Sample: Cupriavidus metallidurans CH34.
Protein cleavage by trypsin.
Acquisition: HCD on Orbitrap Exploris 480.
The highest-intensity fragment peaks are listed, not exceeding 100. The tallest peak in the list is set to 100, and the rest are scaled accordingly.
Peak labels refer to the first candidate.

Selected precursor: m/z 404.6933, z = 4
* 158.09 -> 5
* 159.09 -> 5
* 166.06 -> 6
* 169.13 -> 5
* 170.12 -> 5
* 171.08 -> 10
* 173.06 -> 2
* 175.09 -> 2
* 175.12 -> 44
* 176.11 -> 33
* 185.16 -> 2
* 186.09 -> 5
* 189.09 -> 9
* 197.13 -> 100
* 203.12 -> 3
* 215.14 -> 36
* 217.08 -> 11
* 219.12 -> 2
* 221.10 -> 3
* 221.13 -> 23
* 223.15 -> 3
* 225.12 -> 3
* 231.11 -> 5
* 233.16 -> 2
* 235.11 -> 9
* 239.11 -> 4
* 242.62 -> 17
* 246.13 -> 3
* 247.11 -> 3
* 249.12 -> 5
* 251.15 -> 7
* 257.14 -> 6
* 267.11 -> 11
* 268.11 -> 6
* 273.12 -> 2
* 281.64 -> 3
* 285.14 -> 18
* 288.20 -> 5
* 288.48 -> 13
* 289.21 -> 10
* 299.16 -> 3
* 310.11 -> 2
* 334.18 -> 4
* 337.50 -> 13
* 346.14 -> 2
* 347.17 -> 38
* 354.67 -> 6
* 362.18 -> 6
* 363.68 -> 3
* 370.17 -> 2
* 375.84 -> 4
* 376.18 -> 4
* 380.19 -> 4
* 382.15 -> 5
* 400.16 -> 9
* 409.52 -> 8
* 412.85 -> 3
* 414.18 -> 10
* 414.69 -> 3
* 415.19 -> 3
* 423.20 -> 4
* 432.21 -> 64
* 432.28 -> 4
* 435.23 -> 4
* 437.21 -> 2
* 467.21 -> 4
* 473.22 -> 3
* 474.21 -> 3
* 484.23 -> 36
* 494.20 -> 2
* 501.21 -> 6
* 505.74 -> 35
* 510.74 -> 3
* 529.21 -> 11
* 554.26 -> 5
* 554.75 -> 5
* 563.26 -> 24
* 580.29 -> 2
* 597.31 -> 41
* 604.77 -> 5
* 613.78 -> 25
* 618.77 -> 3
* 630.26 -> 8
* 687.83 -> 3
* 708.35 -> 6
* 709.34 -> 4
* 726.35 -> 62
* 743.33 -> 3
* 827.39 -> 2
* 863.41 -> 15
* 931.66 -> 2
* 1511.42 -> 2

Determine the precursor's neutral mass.
In daltons, 1614.744, from (m/z − 1.00728) × 4.

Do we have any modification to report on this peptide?
No, none to report.

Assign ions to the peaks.
175.12 → y1+ +R
347.17 → y3+ +GD
484.23 → y4+ +H
242.62 → y4++
597.31 → y5+ +L
299.16 → y5++
726.35 → y6+ +E
363.68 → y6++
863.41 → y7+ +H
432.21 → y7++
288.48 → y7+++
505.74 → y8++ +F
337.50 → y8+++
563.26 → y9++ +D
375.84 → y9+++
613.78 → y10++ +T
409.52 → y10+++
158.09 → y1-NH3+
273.12 → y2-NH3+
467.21 → y4-NH3+
580.29 → y5-NH3+
708.35 → y6-H2O+
709.34 → y6-NH3+
354.67 → y6-H2O++
423.20 → y7-H2O++
554.26 → y9-H2O++
554.75 → y9-NH3++
604.77 → y10-H2O++
225.12 → b2-H2O+
215.14 → a2+
173.06 → internal GD
189.09 → internal TD-CO
217.08 → internal TD
221.13 → internal FT-CO
223.15 → internal LH-CO
231.11 → internal FT-H2O
239.11 → internal HE-CO
249.12 → internal FT
251.15 → internal LH
257.14 → internal FH-CO
267.11 → internal HE
285.14 → internal FH
310.11 → internal HGD
362.18 → internal HEL-H2O
380.19 → internal HEL
400.16 → internal DFH
414.18 → internal FHE
501.21 → internal TDFH
529.21 → internal DFHE
376.18 → y9+++ isotope

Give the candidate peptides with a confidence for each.
EIFTDFHELHGDR (confident, 99%)

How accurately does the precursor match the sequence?
m/z (calc) = 404.6929; error = +0.9 ppm.

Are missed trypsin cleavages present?
No.

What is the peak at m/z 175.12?
m/z 175.12 is labelled y1+, which refers to the last residue (R), charge 1+.

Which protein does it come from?
Acetyl-coenzyme A carboxylase carboxyl transferase subunit alpha (accA, Q1LPF3), residues 78 to 90.